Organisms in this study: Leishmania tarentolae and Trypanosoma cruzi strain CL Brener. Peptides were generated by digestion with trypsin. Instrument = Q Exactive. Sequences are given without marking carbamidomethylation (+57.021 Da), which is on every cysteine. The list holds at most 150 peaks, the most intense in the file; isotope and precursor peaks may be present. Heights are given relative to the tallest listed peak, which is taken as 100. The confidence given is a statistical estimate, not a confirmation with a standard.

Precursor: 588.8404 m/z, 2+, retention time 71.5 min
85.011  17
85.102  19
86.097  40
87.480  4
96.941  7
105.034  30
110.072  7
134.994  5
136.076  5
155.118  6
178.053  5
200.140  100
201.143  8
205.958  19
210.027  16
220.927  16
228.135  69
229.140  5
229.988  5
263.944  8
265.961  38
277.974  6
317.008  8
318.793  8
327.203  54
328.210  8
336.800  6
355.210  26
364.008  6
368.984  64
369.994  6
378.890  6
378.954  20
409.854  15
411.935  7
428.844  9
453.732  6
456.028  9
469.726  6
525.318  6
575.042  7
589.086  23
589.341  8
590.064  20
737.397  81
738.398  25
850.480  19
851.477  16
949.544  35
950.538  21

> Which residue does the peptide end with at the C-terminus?
The residue is lysine (K).

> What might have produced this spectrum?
{"NIVIPDAVHAK": "99%"}

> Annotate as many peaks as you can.
86.097	immonium L/I
110.072	immonium H
200.140	a(2)+
201.143	a(2)+ isotope
228.135	b(2)+
229.140	b(2)+ isotope
327.203	b(3)+
328.210	b(3)+ isotope
355.210	y(3)+
525.318	y(5)+
737.397	y(7)+
738.398	y(7)+ isotope
850.480	y(8)+
851.477	y(8)+ isotope
949.544	y(9)+

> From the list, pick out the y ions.
y3, y5, y7, y8 and y9.